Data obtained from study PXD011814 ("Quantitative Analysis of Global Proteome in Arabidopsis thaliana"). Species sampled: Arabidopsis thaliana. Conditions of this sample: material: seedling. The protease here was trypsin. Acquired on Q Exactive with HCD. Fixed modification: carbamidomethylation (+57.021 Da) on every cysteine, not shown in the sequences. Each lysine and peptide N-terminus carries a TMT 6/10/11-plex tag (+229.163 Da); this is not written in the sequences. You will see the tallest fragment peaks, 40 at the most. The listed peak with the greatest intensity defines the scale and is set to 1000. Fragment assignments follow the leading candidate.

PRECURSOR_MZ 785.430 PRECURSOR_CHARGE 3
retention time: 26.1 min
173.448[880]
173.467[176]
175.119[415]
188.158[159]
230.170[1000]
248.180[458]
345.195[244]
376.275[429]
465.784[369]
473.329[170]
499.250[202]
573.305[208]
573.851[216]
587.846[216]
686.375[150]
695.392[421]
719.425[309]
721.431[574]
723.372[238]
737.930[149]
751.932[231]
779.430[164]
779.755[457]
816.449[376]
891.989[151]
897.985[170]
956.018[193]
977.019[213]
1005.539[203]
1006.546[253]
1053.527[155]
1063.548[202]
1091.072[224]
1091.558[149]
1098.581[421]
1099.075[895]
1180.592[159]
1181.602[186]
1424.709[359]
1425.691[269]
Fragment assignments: 175.12 y1, 723.37 y6, 1180.59 y10, 1424.71 y12, 956.02 y14^2, 1005.54 y15^2, 345.20 b1, 573.31 b3, 465.78 b4^2, 587.85 b6^2, 695.39 b8^2, 751.93 b9^2, 816.45 b10^2, 897.99 b11^2, 977.02 b13^2, 686.38 b8-18^2, 779.43 precursor-18^3, 779.76 precursor-17^3, 230.17 intact tag, 1181.60 y10 isotope
ID: DVEKPFTNLEYTGINR
Posterior probability: 99%
Runners-up: none close
Monoisotopic mass: 2353.2684 Da; Bonds covered: 11 of 15; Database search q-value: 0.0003; Neutral mass: 2353.268 Da